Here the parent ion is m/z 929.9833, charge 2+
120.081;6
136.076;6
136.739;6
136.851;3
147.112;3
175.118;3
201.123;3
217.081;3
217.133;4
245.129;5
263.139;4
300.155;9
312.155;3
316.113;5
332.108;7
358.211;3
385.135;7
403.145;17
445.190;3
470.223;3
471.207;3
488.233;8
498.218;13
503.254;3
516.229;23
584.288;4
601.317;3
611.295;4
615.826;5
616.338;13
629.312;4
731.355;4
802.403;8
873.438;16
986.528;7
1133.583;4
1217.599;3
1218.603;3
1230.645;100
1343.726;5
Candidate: ISEDALPFLAADLAAGER, probability 0.99
Formula: C82H131N21O28
Share of listed intensity explained: 83%
Bonds covered: 10 of 17
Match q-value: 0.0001
Neutral mass: 1857.952 Da
Peak labels: 175.118 [y1], 503.254 [y5], 616.338 [y6], 802.403 [y8], 1133.583 [y11], 1230.645 [y12], 615.826 [y12^2+], 1343.726 [y13], 201.123 [b2], 445.190 [b4], 516.229 [b5], 629.312 [b6], 873.438 [b8], 312.155 [b3-H2O], 498.218 [b5-H2O], 611.295 [b6-H2O], 488.233 [a5], 601.317 [a6], 217.081 [int. SE], 217.133 [int. PF-CO], 245.129 [int. PF], 300.155 [int. DAL], 316.113 [int. EDA], 332.108 [int. SED], 358.211 [int. LPF], 403.145 [int. SEDA], 120.081 [immonium F]

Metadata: Sample from Marchantia polymorpha. Recorded for this sample: run type: fraction series; material: thallus with rhizoids; pooled conditions: Tak-1, Tak-2, Mpfer-1, Mpmri-1; extract: strong cation exchange fractionation; fraction: SCX fraction 5. The proteins underwent trypsin digestion. Spectra were recorded on Q Exactive Plus using HCD fragmentation.